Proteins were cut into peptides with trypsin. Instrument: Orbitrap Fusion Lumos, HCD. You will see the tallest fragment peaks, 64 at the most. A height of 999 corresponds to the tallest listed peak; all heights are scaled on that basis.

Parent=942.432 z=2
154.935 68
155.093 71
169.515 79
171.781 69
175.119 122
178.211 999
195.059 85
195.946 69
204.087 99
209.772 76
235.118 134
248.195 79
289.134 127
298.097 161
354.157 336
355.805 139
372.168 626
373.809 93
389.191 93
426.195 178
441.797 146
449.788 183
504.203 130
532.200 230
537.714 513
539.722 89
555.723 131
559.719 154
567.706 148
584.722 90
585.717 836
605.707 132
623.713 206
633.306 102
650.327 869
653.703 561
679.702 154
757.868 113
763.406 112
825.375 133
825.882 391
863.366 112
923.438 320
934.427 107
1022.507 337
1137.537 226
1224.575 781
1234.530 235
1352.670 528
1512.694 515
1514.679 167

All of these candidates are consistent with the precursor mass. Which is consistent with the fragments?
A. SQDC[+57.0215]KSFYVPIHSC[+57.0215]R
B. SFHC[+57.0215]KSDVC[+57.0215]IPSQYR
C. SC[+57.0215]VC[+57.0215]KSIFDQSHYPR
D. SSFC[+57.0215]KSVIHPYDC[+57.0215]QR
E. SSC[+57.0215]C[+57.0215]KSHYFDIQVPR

B = SFHC[+57.0215]KSDVC[+57.0215]IPSQYR.

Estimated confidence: very strong
Peak annotations: y_5 650.327, y_10 1224.575, b_3 372.168, y_11 1352.670, y_12 1512.694, y_8 1022.507, b_3-H2O 354.157, y_7 923.438, b_10 1234.530, b_4 532.200, y_9 1137.537, int(HC[+57.0215]K) 426.195, int(HC[+57.0215]) 298.097, y_13++ 825.375, a_4 504.203, int(C[+57.0215]K) 289.134, y_1 175.119, y_6 763.406, y_5-NH3 633.306